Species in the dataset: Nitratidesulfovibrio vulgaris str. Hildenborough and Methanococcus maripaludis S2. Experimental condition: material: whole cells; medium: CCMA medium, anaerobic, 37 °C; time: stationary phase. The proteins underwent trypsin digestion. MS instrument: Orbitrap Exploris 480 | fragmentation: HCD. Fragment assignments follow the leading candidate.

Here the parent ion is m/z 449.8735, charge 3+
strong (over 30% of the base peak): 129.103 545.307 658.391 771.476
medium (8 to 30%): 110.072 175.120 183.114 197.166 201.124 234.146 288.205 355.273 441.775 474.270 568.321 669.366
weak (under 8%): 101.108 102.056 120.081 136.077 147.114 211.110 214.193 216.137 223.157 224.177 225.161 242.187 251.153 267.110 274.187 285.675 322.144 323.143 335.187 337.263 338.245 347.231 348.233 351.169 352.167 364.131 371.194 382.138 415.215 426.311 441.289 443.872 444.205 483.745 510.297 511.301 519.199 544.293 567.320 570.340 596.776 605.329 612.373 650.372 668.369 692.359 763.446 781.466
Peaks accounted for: 175.120 [y(1) +R]; 288.205 [y(2) +L]; 605.329 [y(4) +WM]; 692.359 [y(5) +S]; 415.215 [y(6)++ +H]; 483.745 [y(7)++ +H]; 267.110 [b(2) +HE]; 382.138 [b(3) +D]; 519.199 [b(4) +H]; 596.776 [y(9)-H2O++]; 364.131 [b(3)-H2O]; 443.872 [parent-H2O+++]; 444.205 [parent-NH3+++]; 102.056 [imm E]; 110.072 [imm H]
Top hit: HEDHHSWMLR
Certainty: fairly confident
Elemental formula: C58H82N20O16S | Mass error: +3.6 ppm | Backbone bonds with an ion: 7 of 9 | Source protein: Conserved domain protein (DVU_3165, Q725I4) | Order not fixed by the main ion series: H1-E2, W7-M8
Probably co-isolated: KLIAGELR, 2+, precursor 450.29. Ions: 242.187 [b(2)]; 355.273 [b(3)]; 426.311 [b(4)]; 474.270 [y(4)]; 545.307 [y(5)]; 612.373 [b(6)]; 658.391 [y(6)]; 771.476 [y(7)]